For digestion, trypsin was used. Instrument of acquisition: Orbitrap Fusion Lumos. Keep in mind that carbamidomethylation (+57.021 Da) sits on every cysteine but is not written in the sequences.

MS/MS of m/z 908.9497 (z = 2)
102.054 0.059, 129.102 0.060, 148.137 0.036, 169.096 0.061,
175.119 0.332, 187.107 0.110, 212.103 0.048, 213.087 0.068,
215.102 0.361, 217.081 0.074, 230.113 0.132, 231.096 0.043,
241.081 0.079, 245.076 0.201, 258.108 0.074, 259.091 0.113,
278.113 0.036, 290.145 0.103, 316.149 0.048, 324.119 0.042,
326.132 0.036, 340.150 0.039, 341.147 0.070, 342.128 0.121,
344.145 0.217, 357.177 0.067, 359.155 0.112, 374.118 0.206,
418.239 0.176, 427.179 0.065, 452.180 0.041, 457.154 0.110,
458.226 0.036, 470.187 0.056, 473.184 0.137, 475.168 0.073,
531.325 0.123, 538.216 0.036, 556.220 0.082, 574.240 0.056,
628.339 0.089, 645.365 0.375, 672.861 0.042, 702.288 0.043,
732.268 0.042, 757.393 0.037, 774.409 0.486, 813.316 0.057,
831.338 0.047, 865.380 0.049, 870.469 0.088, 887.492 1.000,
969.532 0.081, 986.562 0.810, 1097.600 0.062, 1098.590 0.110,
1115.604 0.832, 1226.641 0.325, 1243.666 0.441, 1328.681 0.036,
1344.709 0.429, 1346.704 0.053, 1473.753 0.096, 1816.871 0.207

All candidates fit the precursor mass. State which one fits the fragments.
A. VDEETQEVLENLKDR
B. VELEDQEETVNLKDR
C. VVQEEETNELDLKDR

Option A: VDEETQEVLENLKDR. b and y ions matched: 19 for A, 5 for B and 4 for C.

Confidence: firm, 99%
Ions assigned:
m/z 175.12: y1
m/z 290.15: y2
m/z 418.24: y3
m/z 531.33: y4
m/z 645.37: y5
m/z 774.41: y6
m/z 887.49: y7
m/z 986.56: y8
m/z 1115.60: y9
m/z 1243.67: y10
m/z 1344.71: y11
m/z 672.86: y11++
m/z 1473.75: y12
m/z 215.10: b2
m/z 344.15: b3
m/z 473.18: b4
m/z 574.24: b5
m/z 702.29: b6
m/z 831.34: b7
m/z 628.34: y5-NH3
m/z 870.47: y7-NH3
m/z 969.53: y8-NH3
m/z 1097.60: y9-H2O
m/z 1226.64: y10-NH3
m/z 326.13: b3-H2O
m/z 556.22: b5-H2O
m/z 187.11: a2
m/z 316.15: a3
m/z 212.10: internal-TQ-H2O
m/z 213.09: internal-ET-H2O
m/z 217.08: internal-DE-CO
m/z 230.11: internal-TQ
m/z 231.10: internal-ET
m/z 241.08: internal-EE-H2O
m/z 245.08: internal-DE
m/z 258.11: internal-QE
m/z 259.09: internal-EE
m/z 341.15: internal-ETQ-H2O
m/z 357.18: internal-QEV
m/z 359.16: internal-ETQ
m/z 374.12: internal-DEE
m/z 458.23: internal-TQEV
m/z 475.17: internal-DEET
m/z 102.05: imm. E